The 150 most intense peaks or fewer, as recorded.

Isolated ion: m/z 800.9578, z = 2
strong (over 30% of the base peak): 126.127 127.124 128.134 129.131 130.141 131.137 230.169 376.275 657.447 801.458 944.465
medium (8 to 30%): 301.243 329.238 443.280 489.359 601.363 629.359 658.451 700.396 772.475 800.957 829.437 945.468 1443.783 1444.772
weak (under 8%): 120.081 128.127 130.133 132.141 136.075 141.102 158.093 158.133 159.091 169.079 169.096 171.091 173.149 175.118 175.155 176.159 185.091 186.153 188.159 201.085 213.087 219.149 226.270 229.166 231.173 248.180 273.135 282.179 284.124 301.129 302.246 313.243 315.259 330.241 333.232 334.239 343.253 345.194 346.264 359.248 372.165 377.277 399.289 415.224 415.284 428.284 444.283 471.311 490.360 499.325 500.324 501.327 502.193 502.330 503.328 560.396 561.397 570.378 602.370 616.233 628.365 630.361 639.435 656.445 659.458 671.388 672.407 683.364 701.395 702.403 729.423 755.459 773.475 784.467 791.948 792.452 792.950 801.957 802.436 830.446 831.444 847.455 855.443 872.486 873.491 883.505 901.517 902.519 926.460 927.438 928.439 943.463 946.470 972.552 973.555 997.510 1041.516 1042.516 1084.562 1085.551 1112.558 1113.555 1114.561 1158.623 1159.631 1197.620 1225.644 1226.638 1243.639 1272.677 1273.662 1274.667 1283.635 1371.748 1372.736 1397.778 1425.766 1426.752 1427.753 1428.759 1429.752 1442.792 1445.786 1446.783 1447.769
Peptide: [TMT6plex]-VNWAEDPALK[TMT6plex] [99%]
Modifications: a TMT 6/10/11-plex tag on the N-terminus and a TMT 6/10/11-plex tag on K10; Monoisotopic mass: 1599.9026 Da; Precursor error: -1.0 ppm; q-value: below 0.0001; Species: Homo sapiens; Neutral mass: 1599.901 Da; Order not shown by the fragments: none
Fragment matches:
ion	m/z
tag reporter	126.127
tag reporter	127.124
tag reporter	128.127
tag reporter	128.134
tag reporter	129.131
tag reporter	130.133
tag reporter	130.141
tag reporter	131.137
tag reporter isotope	132.141
int PA-CO	141.102
immonium W	159.091
int PA	169.096
int DP-CO	185.091
int AE	201.085
int DP	213.087
cleaved tag	230.169
cleaved tag isotope	231.173
int NW-CO	273.135
int PAL	282.179
int DPA	284.124
int NW	301.129
a1	301.243
a1 isotope	302.246
b1	329.238
b1 isotope	330.241
y1-NH3	359.248
int NWA	372.165
y1	376.275
y1 isotope	377.277
a2	415.284
b2	443.280
b2 isotope	444.283
y2	489.359
y2 isotope	490.360
int WAED	502.193
y3	560.396
y3 isotope	561.397
a3	601.363
a3 isotope	602.370
b3	629.359
b3 isotope	630.361
y4-H2O	639.435
y4	657.447
y4 isotope	658.451
y4 2nd isotope	659.458
b4-NH3	683.364
b4	700.396
b4 isotope	701.395
b4 2nd isotope	702.403
y5	772.475
y5 isotope	773.475
parent-H2O 2+	791.948
parent 2+	800.957
parent 2+ isotope	801.458
parent 2+ 2nd isotope	801.957
b5	829.437
b5 isotope	830.446
b5 2nd isotope	831.444
y6-H2O	883.505
y6	901.517
y6 isotope	902.519
b6-H2O	926.460
b6-NH3	927.438
b6-NH3 isotope	928.439
b6	944.465
b6 isotope	945.468
b6 2nd isotope	946.470
y7	972.552
y7 isotope	973.555
b7	1041.516
b7 isotope	1042.516
a8	1084.562
b8	1112.558
b8 isotope	1113.555
b8 2nd isotope	1114.561
y8	1158.623
y8 isotope	1159.631
b9	1225.644
b9 isotope	1226.638
y9	1272.677

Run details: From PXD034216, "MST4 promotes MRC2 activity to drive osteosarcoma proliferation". The sample comes from Homo sapiens. Experimental condition: strain: SaOS-2; material: osteosarcoma cells; tmt mix: MST4 overexpression and empty vector control, three replicates each. The protease used was trypsin. Instrument: Orbitrap Fusion, HCD.